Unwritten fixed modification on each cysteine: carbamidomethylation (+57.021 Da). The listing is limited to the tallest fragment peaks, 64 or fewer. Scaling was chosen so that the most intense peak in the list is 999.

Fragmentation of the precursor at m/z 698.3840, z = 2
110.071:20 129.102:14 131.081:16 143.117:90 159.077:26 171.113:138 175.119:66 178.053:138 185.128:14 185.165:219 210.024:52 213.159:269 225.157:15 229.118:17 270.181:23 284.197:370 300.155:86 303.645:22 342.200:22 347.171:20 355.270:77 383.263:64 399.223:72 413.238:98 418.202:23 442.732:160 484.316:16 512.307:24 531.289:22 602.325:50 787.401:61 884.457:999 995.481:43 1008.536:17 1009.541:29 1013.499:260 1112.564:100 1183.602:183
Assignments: [(884.46, "y10"), (284.20, "b3"), (213.16, "b2"), (1013.50, "y11"), (185.17, "a2"), (1183.60, "y13"), (442.73, "y10 2+"), (171.11, "internal VA"), (1112.56, "y12"), (143.12, "internal VA-CO"), (300.16, "internal AVE"), (355.27, "a4"), (399.22, "internal VAVE"), (175.12, "y1"), (383.26, "b4"), (787.40, "y9"), (602.33, "y6"), (995.48, "y11-H2O"), (512.31, "b5"), (418.20, "y4"), (270.18, "internal VAV"), (531.29, "y5"), (229.12, "internal VE"), (484.32, "a5"), (185.13, "internal AL")]
Candidate sequences: {"IVAVEPGGAALAGDR": "99%"}
Calculated monoisotopic mass: 1394.7518 Da
Matched intensity: 88%
Cleavages seen: 9 of 14
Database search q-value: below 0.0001
Protein: allantoinase (RAM_09790, A0A9R0NTR1)
Species: Amycolatopsis mediterranei
Neutral mass: 1394.753 Da
Order not fixed by the main ion series: I1-V2, G7-A9, A12-D14

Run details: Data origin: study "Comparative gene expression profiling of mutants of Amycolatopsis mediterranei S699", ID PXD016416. The sample was sourced from Amycolatopsis mediterranei S699. Sample details: material: cells. Digestion protease: trypsin. Tandem mass spectra were obtained on Q Exactive.